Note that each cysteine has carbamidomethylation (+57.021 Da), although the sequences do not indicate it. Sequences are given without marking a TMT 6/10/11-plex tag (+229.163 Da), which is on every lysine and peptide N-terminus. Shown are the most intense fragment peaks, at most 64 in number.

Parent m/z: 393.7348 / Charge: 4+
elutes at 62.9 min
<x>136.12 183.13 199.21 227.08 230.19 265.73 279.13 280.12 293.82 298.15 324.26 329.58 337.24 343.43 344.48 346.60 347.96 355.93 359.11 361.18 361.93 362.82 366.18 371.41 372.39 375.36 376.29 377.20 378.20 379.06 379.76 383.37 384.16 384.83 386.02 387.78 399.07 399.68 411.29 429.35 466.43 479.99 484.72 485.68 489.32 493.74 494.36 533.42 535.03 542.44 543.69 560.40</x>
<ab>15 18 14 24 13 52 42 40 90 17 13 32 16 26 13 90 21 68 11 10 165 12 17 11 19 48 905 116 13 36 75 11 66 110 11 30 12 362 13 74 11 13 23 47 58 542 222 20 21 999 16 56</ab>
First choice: HVYLDEPIK
Confidence in the match: probable
Other candidates: none
Modified residues: only the fixed ones | Chemical formula: C68[13C]8H120N14[15N]2O19 | Intensity explained: 58% | Cleavages seen: 4 of 8 | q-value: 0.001 | Observed mass: 1570.910 Da | Order not fixed by the main ion series: H1-D5
Annotation:
ion	m/z
y1	376.29
y2	489.32
y3^2+	293.82
b5^2+	429.35
b6^2+	493.74
b7^2+	542.44
y1 M+1	377.20

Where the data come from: Material from Homo sapiens was analysed. Experimental condition: fraction: 2. Digestion: trypsin. Which instrument and fragmentation? Orbitrap Fusion Lumos and CID. MS2 resolution: low (0.5 m/z tolerance).